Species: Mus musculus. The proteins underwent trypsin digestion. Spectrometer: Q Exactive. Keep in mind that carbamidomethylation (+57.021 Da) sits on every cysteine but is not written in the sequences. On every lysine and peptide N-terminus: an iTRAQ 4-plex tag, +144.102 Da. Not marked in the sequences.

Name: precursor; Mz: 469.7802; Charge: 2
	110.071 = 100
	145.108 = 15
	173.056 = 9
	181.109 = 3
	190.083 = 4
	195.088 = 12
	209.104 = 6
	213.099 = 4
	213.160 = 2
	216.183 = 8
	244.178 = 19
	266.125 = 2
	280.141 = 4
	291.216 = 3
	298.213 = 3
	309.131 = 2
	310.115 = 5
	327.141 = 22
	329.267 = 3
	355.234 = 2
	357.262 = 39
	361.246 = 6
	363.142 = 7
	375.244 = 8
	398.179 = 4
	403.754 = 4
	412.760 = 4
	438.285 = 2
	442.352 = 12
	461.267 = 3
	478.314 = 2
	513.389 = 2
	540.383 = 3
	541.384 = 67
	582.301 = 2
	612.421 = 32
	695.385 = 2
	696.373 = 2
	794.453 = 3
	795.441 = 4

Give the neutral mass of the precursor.
Applying (m/z − 1.00728) × 2 yields 937.546 Da.

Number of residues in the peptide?
Residues: 8.

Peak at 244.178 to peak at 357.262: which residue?
The residue matching the gap of 113.084 is leucine or isoleucine (L/I), residue mass 113.084.

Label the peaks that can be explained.
110.071 is immonium H, 145.108 is intact tag, 173.056 is y2-NH3+, 181.109 is int AH-CO, 190.083 is y2+, 195.088 is int HG, 209.104 is int AH, 216.183 is a1+, 244.178 is b1+, 266.125 is int AHG, 280.141 is int AAH, 298.213 is int LIA, 309.131 is y3-H2O+, 310.115 is y3-NH3+, 327.141 is y3+, 329.267 is a2+, 357.262 is b2+, 375.244 is b6++, 398.179 is y4+, 403.754 is b7++, 442.352 is a3+, 461.267 is prec-NH3++, 513.389 is a4+, 541.384 is b4+, 582.301 is y6+, 612.421 is b5+, 695.385 is y7+

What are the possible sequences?
1) VLIAAHGN - very strong

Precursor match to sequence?
The m/z calculates to 469.7806, so the error is -0.9 ppm.